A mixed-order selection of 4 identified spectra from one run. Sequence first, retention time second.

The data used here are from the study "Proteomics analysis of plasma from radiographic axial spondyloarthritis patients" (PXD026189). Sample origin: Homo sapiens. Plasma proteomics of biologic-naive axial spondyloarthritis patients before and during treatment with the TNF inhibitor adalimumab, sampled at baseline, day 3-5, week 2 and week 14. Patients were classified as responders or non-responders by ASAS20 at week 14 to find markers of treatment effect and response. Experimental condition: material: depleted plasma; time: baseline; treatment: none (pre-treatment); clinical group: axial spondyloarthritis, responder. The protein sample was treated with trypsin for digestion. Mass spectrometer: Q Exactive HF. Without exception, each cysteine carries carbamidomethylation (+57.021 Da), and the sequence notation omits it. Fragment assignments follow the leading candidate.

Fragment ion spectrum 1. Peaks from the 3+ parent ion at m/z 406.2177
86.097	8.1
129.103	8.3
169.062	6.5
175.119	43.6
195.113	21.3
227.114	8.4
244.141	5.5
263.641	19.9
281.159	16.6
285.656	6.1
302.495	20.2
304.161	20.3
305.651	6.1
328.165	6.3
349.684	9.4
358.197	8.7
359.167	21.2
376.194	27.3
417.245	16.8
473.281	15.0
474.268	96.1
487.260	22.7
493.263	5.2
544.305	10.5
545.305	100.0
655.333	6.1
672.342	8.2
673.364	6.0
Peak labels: 175.119 y_1 | 304.161 y_2 | 417.245 y_3 | 474.268 y_4 | 545.305 y_5 | 673.364 y_6 | 244.141 b_2 | 359.167 b_3 | 487.260 b_4 | 672.342 b_6 | 227.114 b_2-NH3 | 263.641 b_5-H2O(2+) | 328.165 b_6-NH3(2+) | 86.097 imm(L/I)
Suggested sequence: SRDKGQAGLQ[Deamidated]R (99%)
Retention time: 5.2 min

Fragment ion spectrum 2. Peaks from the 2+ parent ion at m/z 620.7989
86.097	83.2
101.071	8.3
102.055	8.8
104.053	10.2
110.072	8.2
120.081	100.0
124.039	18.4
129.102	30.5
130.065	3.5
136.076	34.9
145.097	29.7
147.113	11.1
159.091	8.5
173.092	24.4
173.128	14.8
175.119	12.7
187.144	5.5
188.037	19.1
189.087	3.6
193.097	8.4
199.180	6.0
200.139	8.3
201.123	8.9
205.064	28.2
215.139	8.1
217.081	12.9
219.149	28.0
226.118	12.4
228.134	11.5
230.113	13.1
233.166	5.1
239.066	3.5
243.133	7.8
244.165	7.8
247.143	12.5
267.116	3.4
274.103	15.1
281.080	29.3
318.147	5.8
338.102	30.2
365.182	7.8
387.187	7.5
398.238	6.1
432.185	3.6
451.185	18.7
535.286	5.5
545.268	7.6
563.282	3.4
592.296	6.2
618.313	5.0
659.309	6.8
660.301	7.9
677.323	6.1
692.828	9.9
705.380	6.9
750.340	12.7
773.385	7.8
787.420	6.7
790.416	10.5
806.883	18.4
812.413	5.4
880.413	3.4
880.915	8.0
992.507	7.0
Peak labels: 281.080 y_2 | 338.102 y_3 | 451.185 y_4 | 173.092 b_2 | 230.113 b_3 | 563.282 b_6 | 677.323 b_7 | 790.416 b_8 | 217.081 y_2-CH4SO | 274.103 y_3-CH4SO | 387.187 y_4-CH4SO | 432.185 b_5-H2O | 545.268 b_6-H2O | 659.309 b_7-H2O | 660.301 b_7-NH3 | 773.385 b_8-NH3 | 145.097 a_2 | 535.286 a_6 | 318.147 internal LGM[Oxidation] | 398.238 internal GINI | 86.097 imm(L/I) | 104.053 imm(M) | 136.076 imm(Y)
Suggested sequence: TAGYGINILGM[Oxidation]D (99%)
Retention time: 80.9 min

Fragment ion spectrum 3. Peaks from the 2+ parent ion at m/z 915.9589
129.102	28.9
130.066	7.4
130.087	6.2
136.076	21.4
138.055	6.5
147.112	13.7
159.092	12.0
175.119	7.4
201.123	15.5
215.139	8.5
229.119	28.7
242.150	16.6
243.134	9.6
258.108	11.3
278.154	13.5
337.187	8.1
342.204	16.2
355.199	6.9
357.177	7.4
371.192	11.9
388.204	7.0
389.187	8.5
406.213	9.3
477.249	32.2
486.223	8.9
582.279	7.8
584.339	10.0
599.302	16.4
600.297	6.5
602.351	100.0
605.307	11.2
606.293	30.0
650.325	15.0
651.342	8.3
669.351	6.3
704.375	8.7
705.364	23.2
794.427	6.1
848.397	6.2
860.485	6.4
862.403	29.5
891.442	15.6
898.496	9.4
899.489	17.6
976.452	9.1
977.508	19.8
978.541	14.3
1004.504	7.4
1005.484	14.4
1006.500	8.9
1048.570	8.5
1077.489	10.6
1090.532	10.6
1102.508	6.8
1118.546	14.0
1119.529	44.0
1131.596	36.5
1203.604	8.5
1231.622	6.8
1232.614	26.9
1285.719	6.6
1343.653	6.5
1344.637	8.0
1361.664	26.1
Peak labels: 147.112 y_1 | 278.154 y_2 | 406.213 y_3 | 477.249 y_4 | 606.293 y_5 | 705.364 y_6 | 891.442 y_7 | 1005.484 y_8 | 1119.529 y_9 | 1232.614 y_10 | 1361.664 y_11 | 229.119 b_2 | 342.204 b_3 | 599.302 b_5 | 129.102 y_1-H2O | 130.087 y_1-NH3 | 388.204 y_3-H2O | 389.187 y_3-NH3 | 1102.508 y_9-NH3 | 1343.653 y_11-H2O | 1344.637 y_11-NH3 | 582.279 b_5-NH3 | 201.123 a_2 | 215.139 internal EI-CO | 242.150 internal LQ | 243.134 internal EI | 258.108 internal QE | 357.177 internal DLQ | 371.192 internal LQE | 486.223 internal DLQE | 159.092 imm(W)
Suggested sequence: LDLQEINNWVQ[Deamidated]AQMK (98%)
Retention time: 86.5 min

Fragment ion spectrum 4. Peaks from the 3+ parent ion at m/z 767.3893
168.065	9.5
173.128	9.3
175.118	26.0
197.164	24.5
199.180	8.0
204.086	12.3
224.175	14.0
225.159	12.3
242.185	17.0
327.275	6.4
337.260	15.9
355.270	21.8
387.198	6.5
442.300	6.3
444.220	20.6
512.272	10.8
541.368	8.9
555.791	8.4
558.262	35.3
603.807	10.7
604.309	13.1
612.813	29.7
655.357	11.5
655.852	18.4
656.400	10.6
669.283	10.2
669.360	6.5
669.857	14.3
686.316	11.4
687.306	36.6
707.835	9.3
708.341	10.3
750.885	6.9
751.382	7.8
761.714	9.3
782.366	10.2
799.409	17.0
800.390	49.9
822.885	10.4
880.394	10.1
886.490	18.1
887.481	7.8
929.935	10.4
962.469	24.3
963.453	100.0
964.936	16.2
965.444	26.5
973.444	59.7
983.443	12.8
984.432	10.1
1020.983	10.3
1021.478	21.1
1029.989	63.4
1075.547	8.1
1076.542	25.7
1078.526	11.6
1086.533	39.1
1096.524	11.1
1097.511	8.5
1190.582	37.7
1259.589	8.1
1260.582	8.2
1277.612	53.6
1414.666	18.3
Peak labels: 175.118 y_1 | 387.198 y_3 | 444.220 y_4 | 558.262 y_5 | 687.306 y_6 | 800.390 y_7 | 963.453 y_8 | 1076.542 y_9 | 1190.582 y_10 | 1277.612 y_11 | 1414.666 y_12 | 707.835 y_12(2+) | 822.885 y_14(2+) | 880.394 y_15(2+) | 929.935 y_16(2+) | 973.444 y_17(2+) | 1029.989 y_18(2+) | 1086.533 y_19(2+) | 242.185 b_2 | 355.270 b_3 | 442.300 b_4 | 541.368 b_5 | 656.400 b_6 | 886.490 b_8 | 512.272 b_9(2+) | 555.791 b_10(2+) | 612.813 b_11(2+) | 669.360 b_12(2+) | 750.885 b_13(2+) | 782.366 y_7-H2O | 1259.589 y_11-H2O | 1260.582 y_11-NH3 | 964.936 y_17-NH3(2+) | 1020.983 y_18-H2O(2+) | 1021.478 y_18-NH3(2+) | 224.175 b_2-H2O | 225.159 b_2-NH3 | 337.260 b_3-H2O | 603.807 b_11-H2O(2+) | 604.309 b_11-NH3(2+) | 327.275 a_3 | 761.714 parent-NH3(3+) | 708.341 y_12(2+)+i | 751.382 b_13(2+)+i | 965.444 y_17-NH3(2+)+i
Suggested sequence: KLISVDTEHSNIYLQ[Deamidated]NGPDR (95%); KLISVDTEHSNIYLQN[Deamidated]GPDR (5%)
The doubt is over which residue is modified.
Retention time: 46.8 min